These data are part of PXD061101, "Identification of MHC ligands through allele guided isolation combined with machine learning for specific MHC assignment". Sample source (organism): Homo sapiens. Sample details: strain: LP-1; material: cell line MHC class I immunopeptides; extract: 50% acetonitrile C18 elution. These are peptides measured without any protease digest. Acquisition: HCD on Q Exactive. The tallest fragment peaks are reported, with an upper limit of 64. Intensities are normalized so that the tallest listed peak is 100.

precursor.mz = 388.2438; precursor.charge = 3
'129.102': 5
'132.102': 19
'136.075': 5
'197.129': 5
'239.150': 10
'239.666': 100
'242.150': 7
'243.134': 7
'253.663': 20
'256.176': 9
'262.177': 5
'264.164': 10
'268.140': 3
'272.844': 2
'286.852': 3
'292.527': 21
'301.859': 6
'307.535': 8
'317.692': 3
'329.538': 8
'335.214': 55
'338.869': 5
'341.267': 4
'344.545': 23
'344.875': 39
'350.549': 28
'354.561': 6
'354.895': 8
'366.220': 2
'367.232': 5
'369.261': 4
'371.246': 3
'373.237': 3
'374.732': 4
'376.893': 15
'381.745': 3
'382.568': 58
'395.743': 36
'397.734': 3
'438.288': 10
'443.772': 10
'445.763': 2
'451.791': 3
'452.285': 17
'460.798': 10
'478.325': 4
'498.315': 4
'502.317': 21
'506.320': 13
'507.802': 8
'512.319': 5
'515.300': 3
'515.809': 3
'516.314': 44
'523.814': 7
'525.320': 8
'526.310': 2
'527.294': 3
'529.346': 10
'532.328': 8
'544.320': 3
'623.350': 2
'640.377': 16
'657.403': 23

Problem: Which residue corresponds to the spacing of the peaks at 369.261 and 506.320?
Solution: The gap is 137.059, which matches histidine (H), residue mass 137.059.

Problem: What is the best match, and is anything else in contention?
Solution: VRLHQRLQL
Est. probability: 0.99

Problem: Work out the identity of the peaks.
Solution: 132.102 -> y1; 529.346 -> y4; 657.403 -> y5; 397.734 -> y6++; 532.328 -> y8++; 256.176 -> b2; 369.261 -> b3; 506.320 -> b4; 253.663 -> b4++; 317.692 -> b5++; 395.743 -> b6++; 452.285 -> b7++; 516.314 -> b8++; 242.150 -> y2-H2O; 243.134 -> y2-NH3; 512.319 -> y4-NH3; 640.377 -> y5-NH3; 445.763 -> y7-NH3++; 523.814 -> y8-NH3++; 239.150 -> b2-NH3; 443.772 -> b7-NH3++; 507.802 -> b8-NH3++; 341.267 -> a3; 478.325 -> a4; 382.568 -> precursor-NH3+++; 526.310 -> internal QRLQ

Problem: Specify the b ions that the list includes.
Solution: b2, b3, b4, b5, b6, b7 and b8.

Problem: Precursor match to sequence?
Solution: Calculated m/z: 388.2438; error: +0.1 ppm.

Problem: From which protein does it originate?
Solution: Kalirin (KALRN, O60229), residues 530 to 538; number of other genes with the same peptide: 1.